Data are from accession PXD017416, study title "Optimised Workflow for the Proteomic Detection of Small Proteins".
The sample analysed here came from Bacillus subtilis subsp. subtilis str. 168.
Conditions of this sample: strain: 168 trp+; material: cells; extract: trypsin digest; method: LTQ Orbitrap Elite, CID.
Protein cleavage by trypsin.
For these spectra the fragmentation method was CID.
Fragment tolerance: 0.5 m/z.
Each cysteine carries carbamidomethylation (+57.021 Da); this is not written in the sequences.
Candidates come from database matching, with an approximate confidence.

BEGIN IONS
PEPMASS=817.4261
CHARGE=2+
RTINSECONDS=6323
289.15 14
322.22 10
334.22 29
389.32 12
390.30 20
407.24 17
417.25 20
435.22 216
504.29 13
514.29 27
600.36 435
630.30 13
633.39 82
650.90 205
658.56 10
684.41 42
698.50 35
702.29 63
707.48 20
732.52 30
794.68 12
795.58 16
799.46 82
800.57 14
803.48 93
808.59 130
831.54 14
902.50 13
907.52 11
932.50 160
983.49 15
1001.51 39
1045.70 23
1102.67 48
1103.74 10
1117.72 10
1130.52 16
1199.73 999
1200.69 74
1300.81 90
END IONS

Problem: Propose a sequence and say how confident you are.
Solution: GYLTPGIEAVEETVR - 99%

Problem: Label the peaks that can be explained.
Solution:
mz,ion
334.22,b3
417.25,b4-H2O
435.22,b4
514.29,b5-H2O
600.36,y11++
633.39,y5
650.90,y12++
684.41,b7-H2O
698.50,y13-H2O++
702.29,b7
707.48,y13++
732.52,y6
803.48,y7
808.59,precursor-H2O++
902.50,b9
932.50,y8
1001.51,b10
1045.70,y9
1199.73,y11
1200.69,y11 isotope
1300.81,y12

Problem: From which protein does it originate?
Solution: 6-phospho-5-dehydro-2-deoxy-D-gluconate aldolase (iolJ, P42420), residues 258 to 272.